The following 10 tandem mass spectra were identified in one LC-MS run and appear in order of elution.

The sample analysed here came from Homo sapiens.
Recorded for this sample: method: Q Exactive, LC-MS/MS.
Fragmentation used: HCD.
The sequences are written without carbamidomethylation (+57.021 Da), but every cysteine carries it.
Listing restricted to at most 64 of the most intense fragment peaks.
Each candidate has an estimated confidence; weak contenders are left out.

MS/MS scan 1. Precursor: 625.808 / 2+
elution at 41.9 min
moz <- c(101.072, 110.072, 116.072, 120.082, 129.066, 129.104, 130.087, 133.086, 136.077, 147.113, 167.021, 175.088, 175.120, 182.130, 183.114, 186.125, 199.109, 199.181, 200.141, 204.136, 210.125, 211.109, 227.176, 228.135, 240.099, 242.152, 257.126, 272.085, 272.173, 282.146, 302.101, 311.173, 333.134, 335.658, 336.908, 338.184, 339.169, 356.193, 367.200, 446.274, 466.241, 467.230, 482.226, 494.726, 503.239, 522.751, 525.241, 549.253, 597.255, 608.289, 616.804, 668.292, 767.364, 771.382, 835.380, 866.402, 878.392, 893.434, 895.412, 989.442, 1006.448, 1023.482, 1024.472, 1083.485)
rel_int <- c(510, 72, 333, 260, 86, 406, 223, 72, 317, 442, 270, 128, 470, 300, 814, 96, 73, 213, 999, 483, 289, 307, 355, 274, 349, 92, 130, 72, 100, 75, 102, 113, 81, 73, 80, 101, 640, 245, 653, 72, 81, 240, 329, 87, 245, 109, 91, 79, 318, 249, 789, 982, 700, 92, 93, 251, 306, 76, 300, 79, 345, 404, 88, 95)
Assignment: QVQQVADDYGK (0.99)
Formula: C53H83N15O20 | Bonds covered: 9 of 10
Explained peaks: a2 = 200.141, y6 = 668.292, prec-H2O++ = 616.804, y7 = 767.364, y3 = 367.200, b3-NH3 = 339.169, a1 = 101.072, y2 = 204.136, y1 = 147.113, y1-H2O = 129.104, y9 = 1023.482, y9-NH3 = 1006.448, y4 = 482.226, y5 = 597.255, Y immonium = 136.077, b2-NH3 = 211.109, y8-NH3 = 878.392, y8 = 895.412, b2-H2O = 210.125, b2 = 228.135, b8-H2O = 866.402, b3 = 356.193, y9-H2O++ = 503.239, b4-NH3 = 467.230, y1-NH3 = 130.087, internal QQ = 257.126, internal ADD = 302.101, b3-H2O = 338.184, y2-H2O = 186.125, b4-H2O = 466.241

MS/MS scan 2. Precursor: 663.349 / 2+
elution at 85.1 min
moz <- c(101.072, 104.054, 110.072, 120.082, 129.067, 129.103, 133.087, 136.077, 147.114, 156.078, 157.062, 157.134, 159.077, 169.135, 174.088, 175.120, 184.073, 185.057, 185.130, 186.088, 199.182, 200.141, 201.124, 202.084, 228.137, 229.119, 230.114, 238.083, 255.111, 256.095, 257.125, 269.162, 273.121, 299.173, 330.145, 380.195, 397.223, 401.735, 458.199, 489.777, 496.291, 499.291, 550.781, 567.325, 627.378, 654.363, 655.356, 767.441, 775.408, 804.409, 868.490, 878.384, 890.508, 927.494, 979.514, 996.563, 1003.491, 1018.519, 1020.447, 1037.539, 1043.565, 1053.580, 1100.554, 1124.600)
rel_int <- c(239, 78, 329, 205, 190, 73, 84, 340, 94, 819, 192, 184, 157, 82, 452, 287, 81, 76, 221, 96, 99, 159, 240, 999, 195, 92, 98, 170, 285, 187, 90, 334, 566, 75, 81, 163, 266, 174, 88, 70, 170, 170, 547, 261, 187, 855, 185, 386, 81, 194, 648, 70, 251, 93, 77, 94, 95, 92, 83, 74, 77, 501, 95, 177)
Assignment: NSAGQTLSAVQLH (0.99)
Formula: C55H92N18O20 | Bonds covered: 11 of 12
Explained peaks: b2 = 202.084, y6 = 654.363, y1 = 156.078, y8 = 868.490, b3 = 273.121, y10 = 1053.580, a2 = 174.088, y7 = 767.441, y2 = 269.162, H immonium = 110.072, b3-H2O = 255.111, y3 = 397.223, y5 = 567.325, internal LS = 201.124, Q immonium = 101.072, internal VQ = 228.137, internal AG = 129.067, b3-NH3 = 256.095, y11 = 1124.600, y4 = 496.291, y3-NH3 = 380.195, internal VQ-CO = 200.141, internal SA = 159.077, internal QT = 230.114, internal GQ = 186.088, y9 = 996.563, internal AGQ = 257.125, b5 = 458.199, b2-H2O = 184.073, b4 = 330.145, y9-NH3 = 979.514, b2-NH3 = 185.057, internal AVQ = 299.173, y9-H2O++ = 489.777

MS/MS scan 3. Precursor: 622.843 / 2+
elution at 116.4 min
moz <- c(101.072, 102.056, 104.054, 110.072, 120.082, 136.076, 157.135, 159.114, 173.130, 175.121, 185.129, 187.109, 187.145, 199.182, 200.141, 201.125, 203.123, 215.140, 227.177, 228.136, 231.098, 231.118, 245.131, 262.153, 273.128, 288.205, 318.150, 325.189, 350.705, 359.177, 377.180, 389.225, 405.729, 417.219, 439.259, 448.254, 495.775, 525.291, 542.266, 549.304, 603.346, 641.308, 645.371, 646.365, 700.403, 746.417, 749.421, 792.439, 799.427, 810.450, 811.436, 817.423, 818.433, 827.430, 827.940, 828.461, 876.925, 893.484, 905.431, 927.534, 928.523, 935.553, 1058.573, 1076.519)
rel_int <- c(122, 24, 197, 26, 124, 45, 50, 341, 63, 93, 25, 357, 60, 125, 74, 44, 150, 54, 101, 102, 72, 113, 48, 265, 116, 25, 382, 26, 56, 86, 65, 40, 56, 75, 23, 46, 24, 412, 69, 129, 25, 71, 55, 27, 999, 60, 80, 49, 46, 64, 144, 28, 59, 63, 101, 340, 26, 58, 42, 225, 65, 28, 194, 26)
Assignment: SVMVQPLLDSR (0.99)
Formula: C53H93N15O17S | Bonds covered: 8 of 10
Explained peaks: y6 = 700.403, b3 = 318.150, b2 = 187.109, a2 = 159.114, y7 = 828.461, y2 = 262.153, y8 = 927.534, M immonium = 104.054, y9 = 1058.573, internal VM-CO = 203.123, y7-NH3 = 811.436, internal LL-CO = 199.182, Q immonium = 101.072, internal VM = 231.118, internal VQ = 228.136, internal LL = 227.177, y1 = 175.121, internal MVQ = 359.177, b4 = 417.219, internal VQ-CO = 200.141, y3 = 377.180, y7-H2O = 810.450, y7-H2O++ = 405.729, y6++ = 350.705, a4 = 389.225, internal VQP = 325.189, y5 = 603.346, internal PLLD = 439.259

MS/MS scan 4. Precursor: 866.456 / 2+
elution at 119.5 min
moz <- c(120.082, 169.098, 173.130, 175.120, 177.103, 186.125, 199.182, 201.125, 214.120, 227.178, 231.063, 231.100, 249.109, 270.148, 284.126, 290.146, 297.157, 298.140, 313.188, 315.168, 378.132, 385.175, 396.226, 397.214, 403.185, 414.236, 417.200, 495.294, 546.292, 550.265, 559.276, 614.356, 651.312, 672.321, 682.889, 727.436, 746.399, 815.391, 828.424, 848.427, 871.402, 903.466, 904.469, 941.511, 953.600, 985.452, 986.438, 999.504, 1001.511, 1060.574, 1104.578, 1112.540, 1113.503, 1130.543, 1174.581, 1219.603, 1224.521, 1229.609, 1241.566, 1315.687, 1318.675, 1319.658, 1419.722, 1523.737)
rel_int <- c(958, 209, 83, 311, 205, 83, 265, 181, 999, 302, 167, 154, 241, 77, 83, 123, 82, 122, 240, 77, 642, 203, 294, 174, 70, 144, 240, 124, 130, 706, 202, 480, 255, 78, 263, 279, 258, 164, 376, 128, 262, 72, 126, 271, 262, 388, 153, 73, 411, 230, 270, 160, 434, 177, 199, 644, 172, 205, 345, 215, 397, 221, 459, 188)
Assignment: VNVTVDYIRPASPATE (0.99)
Formula: C76H122N20O26 | Bonds covered: 10 of 15
Explained peaks: b2 = 214.120, y11 = 1219.603, y13 = 1419.722, y12 = 1318.675, y8 = 828.424, b4-H2O = 396.226, y9 = 941.511, y10 = 1104.578, y2 = 249.109, b3 = 313.188, y4 = 417.200, b9 = 1060.574, b12 = 1315.687, b4-NH3 = 397.214, y2-H2O = 231.100, b4 = 414.236, b8 = 904.469, b5-H2O = 495.294, a2 = 186.125, internal NVT-H2O = 297.157, y7 = 672.321, internal NVT = 315.168, internal PAT = 270.148

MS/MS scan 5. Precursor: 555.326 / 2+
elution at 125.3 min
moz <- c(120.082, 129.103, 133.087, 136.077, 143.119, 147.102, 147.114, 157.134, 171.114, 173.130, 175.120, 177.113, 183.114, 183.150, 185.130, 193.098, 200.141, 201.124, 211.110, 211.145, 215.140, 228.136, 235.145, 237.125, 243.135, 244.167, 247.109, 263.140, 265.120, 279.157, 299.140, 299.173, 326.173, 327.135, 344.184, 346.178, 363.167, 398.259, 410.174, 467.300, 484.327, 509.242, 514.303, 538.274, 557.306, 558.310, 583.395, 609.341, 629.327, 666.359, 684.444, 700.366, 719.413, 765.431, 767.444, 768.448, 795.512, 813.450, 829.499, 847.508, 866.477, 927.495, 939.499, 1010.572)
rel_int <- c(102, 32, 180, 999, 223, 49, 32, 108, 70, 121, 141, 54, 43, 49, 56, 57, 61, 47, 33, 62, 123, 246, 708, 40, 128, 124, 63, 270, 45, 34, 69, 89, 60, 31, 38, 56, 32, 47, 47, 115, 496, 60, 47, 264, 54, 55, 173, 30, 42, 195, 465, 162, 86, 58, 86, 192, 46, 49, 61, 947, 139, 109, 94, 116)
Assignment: VYYTVPLVR (0.99)
Formula: C54H84N12O13 | Bonds covered: 6 of 8
Explained peaks: Y immonium = 136.077, y7 = 847.508, a2 = 235.145, y4 = 484.327, y6 = 684.444, b2 = 263.140, y5 = 583.395, y1 = 175.120, internal TV-CO = 173.130, y8 = 1010.572, y4-NH3 = 467.300, internal YY-CO = 299.140, internal YT-H2O = 247.109, internal PL = 211.145, y7-H2O = 829.499, b4-H2O = 509.242, internal PL-CO = 183.150, internal TV = 201.124, internal YT = 265.120, internal TV-H2O = 183.114, internal YT-CO = 237.125, internal YY = 327.135

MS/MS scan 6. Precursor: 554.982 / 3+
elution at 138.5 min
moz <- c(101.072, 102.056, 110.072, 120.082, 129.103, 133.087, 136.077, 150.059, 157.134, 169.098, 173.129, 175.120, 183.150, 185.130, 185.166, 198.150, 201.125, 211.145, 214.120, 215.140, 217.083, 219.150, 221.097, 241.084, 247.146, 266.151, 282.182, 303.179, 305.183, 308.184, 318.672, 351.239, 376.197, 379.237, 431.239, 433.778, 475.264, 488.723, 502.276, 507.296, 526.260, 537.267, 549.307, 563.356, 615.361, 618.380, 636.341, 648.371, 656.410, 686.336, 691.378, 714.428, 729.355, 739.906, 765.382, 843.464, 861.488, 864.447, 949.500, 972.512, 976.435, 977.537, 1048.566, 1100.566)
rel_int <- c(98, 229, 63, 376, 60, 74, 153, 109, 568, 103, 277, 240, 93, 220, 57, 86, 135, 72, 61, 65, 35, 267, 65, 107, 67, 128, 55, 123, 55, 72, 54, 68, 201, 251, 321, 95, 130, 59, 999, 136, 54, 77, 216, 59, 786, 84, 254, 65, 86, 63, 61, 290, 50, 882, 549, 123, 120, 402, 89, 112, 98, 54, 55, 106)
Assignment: ALPPAIQEEVLAQQR (0.99)
Formula: C73H123N21O23 | Bonds covered: 12 of 14
Explained peaks: y4 = 502.276, y13++ = 739.906, y5 = 615.361, a2 = 157.134, y3 = 431.239, y6 = 714.428, internal PPAIQE = 636.341, b4 = 379.237, y1 = 175.120, E immonium = 102.056, b2 = 185.130, prec-NH3+++ = 549.307, internal PPAIQ = 507.296, internal PPA = 266.151, y2 = 303.179, y7 = 843.464, y8 = 972.512, y9 = 1100.566, internal PA = 169.098, Q immonium = 101.072, internal LP-CO = 183.150, b9 = 949.500, y5++ = 308.184, internal LP = 211.145, a4 = 351.239, y12++ = 691.378, b6 = 563.356, b3 = 282.182, b10 = 1048.566

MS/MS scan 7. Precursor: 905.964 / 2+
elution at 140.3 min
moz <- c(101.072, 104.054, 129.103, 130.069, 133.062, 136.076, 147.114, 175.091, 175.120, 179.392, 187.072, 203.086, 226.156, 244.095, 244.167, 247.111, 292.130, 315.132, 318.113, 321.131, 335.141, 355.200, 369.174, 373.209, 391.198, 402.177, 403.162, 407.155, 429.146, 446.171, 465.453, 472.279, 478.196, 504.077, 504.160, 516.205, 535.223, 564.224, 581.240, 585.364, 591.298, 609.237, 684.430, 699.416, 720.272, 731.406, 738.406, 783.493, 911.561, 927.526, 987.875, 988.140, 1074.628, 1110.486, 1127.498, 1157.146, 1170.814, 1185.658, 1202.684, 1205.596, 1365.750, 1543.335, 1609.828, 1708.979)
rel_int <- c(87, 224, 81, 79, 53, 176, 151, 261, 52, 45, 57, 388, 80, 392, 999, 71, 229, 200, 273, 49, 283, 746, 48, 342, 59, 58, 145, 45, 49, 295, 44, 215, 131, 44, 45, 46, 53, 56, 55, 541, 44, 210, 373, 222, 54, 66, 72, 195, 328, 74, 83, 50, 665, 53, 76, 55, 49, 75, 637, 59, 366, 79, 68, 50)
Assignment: MADQYQYQVVLVEPK (0.99)
Formula: C82H127N19O25S | Bonds covered: 12 of 14
Explained peaks: y2 = 244.167, y3-H2O = 355.200, y9 = 1074.628, y10 = 1202.684, y5 = 585.364, internal DQ = 244.095, b2 = 203.086, y6 = 684.430, y11 = 1365.750, y3 = 373.209, y8 = 911.561, b4 = 446.171, b3 = 318.113, a2 = 175.091, internal QY = 292.130, M immonium = 104.054, y4 = 472.279, b5 = 609.237, internal ADQ = 315.132, Y immonium = 136.076, y1 = 147.114, internal ADQY = 478.196, Q immonium = 101.072, y1-H2O = 129.103, y2-H2O = 226.156, b9 = 1127.498, y10-NH3 = 1185.658, y12-H2O++ = 738.406, internal YQV = 391.198, internal AD = 187.072, a5 = 581.240, b6-NH3 = 720.272, b4-NH3 = 429.146, internal DQY = 407.155

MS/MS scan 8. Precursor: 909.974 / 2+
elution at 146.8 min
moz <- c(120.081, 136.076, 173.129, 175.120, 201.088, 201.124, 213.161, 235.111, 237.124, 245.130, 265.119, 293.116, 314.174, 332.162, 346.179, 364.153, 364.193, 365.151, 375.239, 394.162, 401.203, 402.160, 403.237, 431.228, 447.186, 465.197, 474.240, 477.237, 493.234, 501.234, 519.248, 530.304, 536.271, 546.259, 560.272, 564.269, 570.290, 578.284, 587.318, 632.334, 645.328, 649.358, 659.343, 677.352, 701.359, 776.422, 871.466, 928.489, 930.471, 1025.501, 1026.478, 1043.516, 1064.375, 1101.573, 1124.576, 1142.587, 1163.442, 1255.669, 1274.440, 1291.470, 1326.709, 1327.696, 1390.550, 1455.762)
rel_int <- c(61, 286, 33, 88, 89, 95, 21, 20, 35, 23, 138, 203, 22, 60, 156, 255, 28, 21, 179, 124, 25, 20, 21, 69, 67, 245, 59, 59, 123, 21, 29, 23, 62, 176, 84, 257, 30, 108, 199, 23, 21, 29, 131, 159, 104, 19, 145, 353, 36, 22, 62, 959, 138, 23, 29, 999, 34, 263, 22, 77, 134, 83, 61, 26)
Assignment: VTYEAIVDGGINPDSLR (0.99)
Formula: C79H127N21O28 | Bonds covered: 12 of 16
Explained peaks: y11 = 1142.587, y10 = 1043.516, y9 = 928.489, Y immonium = 136.076, y12 = 1255.669, b5 = 564.269, internal YEA = 364.153, internal TYEA = 465.197, internal YE = 293.116, y5 = 587.318, y3 = 375.239, b5-H2O = 546.259, b6 = 677.352, b3-H2O = 346.179, y8 = 871.466, internal TY = 265.119, y13 = 1326.709, b6-H2O = 659.343, internal TYE = 394.162, b4 = 493.234, y6 = 701.359, b2 = 201.124, internal EA = 201.088, y1 = 175.120, a5 = 536.271, internal YEAI = 477.237, internal TY-CO = 237.124, a2 = 173.129, y5-NH3 = 570.290, a6 = 649.358, y11-H2O = 1124.576, y14 = 1455.762, internal EAI = 314.174, y10-H2O = 1025.501, internal IV = 213.161, b7 = 776.422

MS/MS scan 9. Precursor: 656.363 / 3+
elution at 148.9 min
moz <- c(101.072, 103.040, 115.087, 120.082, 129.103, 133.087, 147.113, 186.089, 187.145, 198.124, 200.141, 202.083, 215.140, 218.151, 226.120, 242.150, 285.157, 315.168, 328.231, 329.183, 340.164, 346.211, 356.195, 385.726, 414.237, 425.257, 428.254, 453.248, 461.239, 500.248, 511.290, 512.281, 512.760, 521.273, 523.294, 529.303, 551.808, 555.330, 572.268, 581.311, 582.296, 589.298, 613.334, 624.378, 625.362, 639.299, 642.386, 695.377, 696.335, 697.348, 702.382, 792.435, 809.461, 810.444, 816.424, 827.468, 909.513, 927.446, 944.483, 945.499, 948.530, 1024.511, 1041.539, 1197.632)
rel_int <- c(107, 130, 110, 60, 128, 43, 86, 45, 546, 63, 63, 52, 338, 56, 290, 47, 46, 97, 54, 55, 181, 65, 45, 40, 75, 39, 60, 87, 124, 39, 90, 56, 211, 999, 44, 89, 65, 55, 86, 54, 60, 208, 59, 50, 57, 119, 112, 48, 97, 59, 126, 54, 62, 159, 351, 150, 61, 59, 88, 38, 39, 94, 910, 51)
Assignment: TLLSNIQGVPQNIQDQAK (0.99)
Formula: C84H143N25O29 | Bonds covered: 14 of 17
Explained peaks: y9++ = 521.273, y9 = 1041.539, a2 = 187.145, y7 = 816.424, b2 = 215.140, internal PQ = 226.120, y9-NH3++ = 512.760, y5 = 589.298, internal PQN = 340.164, b8-NH3 = 810.444, b8 = 827.468, y1-H2O = 129.103, y6 = 702.382, y4 = 461.239, b6 = 642.386, Q immonium = 101.072, internal PQNIQD = 696.335, internal LSN = 315.168, y9-NH3 = 1024.511, b5-H2O = 511.290, b5 = 529.303, y8 = 944.483, internal PQNI = 453.248, y5-NH3 = 572.268, y1 = 147.113, y3 = 346.211, internal PQ-CO = 198.124, y2-H2O = 200.141, b8-H2O = 809.461, b9-NH3 = 909.513, internal LLSN = 428.254, b6-NH3 = 625.362, y2 = 218.151, y3-NH3 = 329.183, internal PQNIQ = 581.311, internal SN = 202.083, y11 = 1197.632, b6-H2O = 624.378, internal IQ = 242.150, internal QGV = 285.157, internal QG = 186.089, internal NIQ = 356.195

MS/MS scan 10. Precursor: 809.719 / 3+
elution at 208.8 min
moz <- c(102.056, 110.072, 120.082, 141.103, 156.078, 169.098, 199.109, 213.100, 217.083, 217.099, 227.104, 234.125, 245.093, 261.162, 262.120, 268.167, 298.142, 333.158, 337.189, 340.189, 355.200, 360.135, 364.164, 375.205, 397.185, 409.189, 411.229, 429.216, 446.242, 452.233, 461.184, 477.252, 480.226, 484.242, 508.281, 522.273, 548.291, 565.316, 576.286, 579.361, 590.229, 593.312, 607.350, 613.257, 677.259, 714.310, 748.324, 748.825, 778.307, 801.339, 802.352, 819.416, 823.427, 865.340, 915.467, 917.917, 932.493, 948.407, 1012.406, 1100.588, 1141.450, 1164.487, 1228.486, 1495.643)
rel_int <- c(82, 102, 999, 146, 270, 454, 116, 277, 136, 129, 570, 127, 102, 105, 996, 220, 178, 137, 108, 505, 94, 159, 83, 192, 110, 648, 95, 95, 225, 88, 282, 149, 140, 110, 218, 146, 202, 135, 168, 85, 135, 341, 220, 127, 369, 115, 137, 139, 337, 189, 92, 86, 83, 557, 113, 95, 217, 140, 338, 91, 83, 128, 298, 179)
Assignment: FNFLAPELPAVSEFSTSETM(ox)GH (0.99)
Formula: C109H159N25O36S | Bonds covered: 17 of 21
Explained peaks: F immonium = 120.082, b2 = 262.120, b3 = 409.189, internal PE = 227.104, y8 = 865.340, internal PEL = 340.189, internal AP = 169.098, y6 = 677.259, b5 = 593.312, y9 = 1012.406, y7 = 778.307, y11 = 1228.486, y4 = 461.184, y2 = 213.100, y1 = 156.078, internal NFLA = 446.242, internal PAV = 268.167, internal PELPAV = 607.350, internal PELPA = 508.281, b8 = 932.493, internal NFL = 375.205, y8-CH4SO = 801.339, y14 = 1495.643, internal APE = 298.142, b5-NH3 = 576.286, y3 = 360.135, internal AP-CO = 141.103, b4 = 522.273, y9-CH4SO = 948.407, y14++ M+1 = 748.825, y14++ = 748.324, internal SE = 217.083, a5 = 565.316, y5 = 590.229, y11-CH4SO = 1164.487, y6-CH4SO = 613.257, a2 = 234.125, internal PE-CO = 199.109, y7-CH4SO = 714.310, b8-NH3 = 915.467, internal PAVSE = 484.242, y4-CH4SO = 397.185, internal FL = 261.162, b2-NH3 = 245.093, H immonium = 110.072, y17++ = 917.917, internal LAPE = 411.229, internal PAVS = 355.200, b10 = 1100.588, y10 = 1141.450, E immonium = 102.056